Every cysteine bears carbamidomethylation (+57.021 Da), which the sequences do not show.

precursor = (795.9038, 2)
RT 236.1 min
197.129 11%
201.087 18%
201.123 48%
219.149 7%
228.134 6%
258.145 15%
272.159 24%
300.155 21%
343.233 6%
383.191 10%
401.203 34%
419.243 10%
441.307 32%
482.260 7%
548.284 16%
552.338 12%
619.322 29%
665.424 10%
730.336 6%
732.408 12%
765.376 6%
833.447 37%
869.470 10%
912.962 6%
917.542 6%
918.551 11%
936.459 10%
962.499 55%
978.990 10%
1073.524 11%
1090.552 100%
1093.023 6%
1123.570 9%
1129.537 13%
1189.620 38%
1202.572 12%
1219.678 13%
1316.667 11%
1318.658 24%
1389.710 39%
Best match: TVAEVQETLAEMIR selected as M+1 (probable)
Modified residues: none
Explained intensity: 71%
Bond coverage: 10 of 13
Observed mass: 1589.793 Da (M+1 peak)
Identified fragments: [(201.09, "AE internal"), (201.12, "b2+"), (228.13, "VQ internal"), (272.16, "b3+"), (300.16, "VAE internal"), (383.19, "b4-H2O+"), (401.20, "b4+"), (419.24, "y3+"), (482.26, "b5-H2O+"), (548.28, "y4+"), (619.32, "y5+"), (732.41, "y6+"), (833.45, "y7+"), (962.50, "y8+"), (1073.52, "y9-NH3+"), (1090.55, "y9+"), (1189.62, "y10+"), (1318.66, "y11+"), (1389.71, "y12+")]

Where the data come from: Sample organism: Homo sapiens. The sample: material: cell lysate tryptic digest; method: 1D RP UHPLC-MS/MS, 360 min gradient. enzyme=trypsin. The peptide ions were fragmented by HCD.